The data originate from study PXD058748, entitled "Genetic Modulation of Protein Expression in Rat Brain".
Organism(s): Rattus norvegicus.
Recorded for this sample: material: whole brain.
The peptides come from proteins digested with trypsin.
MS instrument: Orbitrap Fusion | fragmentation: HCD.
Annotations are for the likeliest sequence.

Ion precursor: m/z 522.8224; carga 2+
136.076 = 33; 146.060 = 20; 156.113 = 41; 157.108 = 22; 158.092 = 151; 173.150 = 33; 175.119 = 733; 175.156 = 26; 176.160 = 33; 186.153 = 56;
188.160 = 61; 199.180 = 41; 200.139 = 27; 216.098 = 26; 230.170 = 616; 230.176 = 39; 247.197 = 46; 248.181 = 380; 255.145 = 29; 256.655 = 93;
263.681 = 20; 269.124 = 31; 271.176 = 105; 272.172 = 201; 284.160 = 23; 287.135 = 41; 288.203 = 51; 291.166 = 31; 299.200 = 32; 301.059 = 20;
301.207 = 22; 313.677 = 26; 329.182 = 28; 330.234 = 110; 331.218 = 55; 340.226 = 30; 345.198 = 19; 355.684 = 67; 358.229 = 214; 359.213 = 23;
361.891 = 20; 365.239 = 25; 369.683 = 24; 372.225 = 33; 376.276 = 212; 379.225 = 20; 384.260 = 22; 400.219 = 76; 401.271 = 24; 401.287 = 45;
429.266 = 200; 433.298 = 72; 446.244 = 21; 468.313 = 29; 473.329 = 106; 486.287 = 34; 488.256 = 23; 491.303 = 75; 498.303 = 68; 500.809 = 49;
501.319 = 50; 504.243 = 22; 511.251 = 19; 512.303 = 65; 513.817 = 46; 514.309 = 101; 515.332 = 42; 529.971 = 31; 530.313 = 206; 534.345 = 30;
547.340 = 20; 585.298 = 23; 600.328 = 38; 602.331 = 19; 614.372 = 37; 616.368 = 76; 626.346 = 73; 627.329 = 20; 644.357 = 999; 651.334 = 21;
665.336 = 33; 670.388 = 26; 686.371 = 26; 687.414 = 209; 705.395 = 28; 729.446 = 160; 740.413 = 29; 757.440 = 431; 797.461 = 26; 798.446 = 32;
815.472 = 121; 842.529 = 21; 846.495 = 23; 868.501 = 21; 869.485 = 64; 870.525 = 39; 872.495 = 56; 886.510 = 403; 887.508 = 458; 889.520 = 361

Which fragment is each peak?
y1 +R (175.119); y2 +I (288.203); y3 +L (401.287); y4 +N (515.332); y6 +AT (687.414); b1 +(+229.16)-Q (358.229); b2 +A (429.266); b3 +T (530.313); b4 +N (644.357); b5 +L (757.440); b6 +I (870.525); y1-H2O (157.108); y1-NH3 (158.092); y2-NH3 (271.176); y3-NH3 (384.260); y4-NH3 (498.303); y6-NH3 (670.388); b3-H2O (512.303); b4-H2O (626.346); b4-NH3 (627.329); b5-NH3 (740.413); a1 (330.234); a2 (401.271); a5 (729.446); a6 (842.529); prec-H2O(2+) (513.817); prec-NH3(2+) (514.309); int. TN (216.098); int. ATN-H2O (269.124); int. ATN (287.135); int. TNL (329.182); int. ATNL (400.219); cleaved tag (230.170)

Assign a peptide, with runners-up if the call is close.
{"(+229.16)-QATNLIR": "99%"}

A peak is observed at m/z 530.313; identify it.
Peak at m/z 530.313, assigned b3: the first 3 residues (QAT), charge 1+.

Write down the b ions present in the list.
b1, b2, b3, b4, b5 and b6.

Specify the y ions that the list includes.
y1, y2, y3, y4 and y6.

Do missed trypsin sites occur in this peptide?
The peptide contains none.